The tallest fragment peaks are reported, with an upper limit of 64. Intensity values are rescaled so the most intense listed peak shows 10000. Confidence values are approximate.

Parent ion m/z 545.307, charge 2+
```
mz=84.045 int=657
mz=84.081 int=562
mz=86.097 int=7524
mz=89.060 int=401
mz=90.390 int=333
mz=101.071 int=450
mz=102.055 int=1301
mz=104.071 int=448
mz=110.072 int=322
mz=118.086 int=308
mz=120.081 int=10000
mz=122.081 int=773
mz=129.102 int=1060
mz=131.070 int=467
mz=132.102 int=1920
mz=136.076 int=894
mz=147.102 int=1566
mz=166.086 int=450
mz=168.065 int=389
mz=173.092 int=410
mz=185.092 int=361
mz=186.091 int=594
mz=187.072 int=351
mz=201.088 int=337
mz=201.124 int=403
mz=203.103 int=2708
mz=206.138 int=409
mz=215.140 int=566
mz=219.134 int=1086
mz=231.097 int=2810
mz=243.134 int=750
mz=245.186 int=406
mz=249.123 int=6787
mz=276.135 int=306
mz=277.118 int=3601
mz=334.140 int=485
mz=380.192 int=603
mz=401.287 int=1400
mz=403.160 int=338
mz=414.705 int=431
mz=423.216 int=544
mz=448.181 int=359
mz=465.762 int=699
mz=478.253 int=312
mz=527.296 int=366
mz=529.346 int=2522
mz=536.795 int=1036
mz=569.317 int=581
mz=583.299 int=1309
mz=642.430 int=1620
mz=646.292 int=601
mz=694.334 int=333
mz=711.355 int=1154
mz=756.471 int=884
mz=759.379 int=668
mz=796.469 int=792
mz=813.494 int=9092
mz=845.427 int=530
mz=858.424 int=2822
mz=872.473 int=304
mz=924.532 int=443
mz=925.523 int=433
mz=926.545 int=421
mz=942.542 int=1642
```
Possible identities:
1. FEGNLQRIL [very strong]
Calculated mass: 1088.5978 Da; Share of listed intensity explained: 65%; Cleavages seen: 8 of 8; Protein: Glutamine-dependent NAD(+) synthetase (NADSYN1, Q6IA69); Observed mass: 1088.599 Da
Assigned peaks:
m/z 132.102: y1 +L
m/z 245.186: y2 +I
m/z 401.287: y3 +R
m/z 529.346: y4 +Q
m/z 642.430: y5 +L
m/z 756.471: y6 +N
m/z 813.494: y7 +G
m/z 942.542: y8 +E
m/z 277.118: b2 +FE
m/z 334.140: b3 +G
m/z 448.181: b4 +N
m/z 845.427: b7 +LQR
m/z 423.216: b7++
m/z 796.469: y7-NH3
m/z 924.532: y8-H2O
m/z 414.705: b7-NH3++
m/z 249.123: a2
m/z 536.795: precursor-NH3++
m/z 187.072: internal EG
m/z 84.045: immonium E-H2O
m/z 86.097: immonium L/I
m/z 101.071: immonium Q
m/z 102.055: immonium E
m/z 120.081: immonium F

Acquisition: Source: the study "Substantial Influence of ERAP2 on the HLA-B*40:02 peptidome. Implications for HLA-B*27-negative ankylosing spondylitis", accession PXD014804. Organism(s): Homo sapiens. Recorded for this sample: strain: HMy2.C1R transfected with HLA-B*40:02; material: B lymphoblastoid cells; extract: HLA class I-bound peptides (W6/32 immunoaffinity, acid elution). The samples were not digested with a protease. Mass spectrometer: Q Exactive. Fragmentation method: HCD.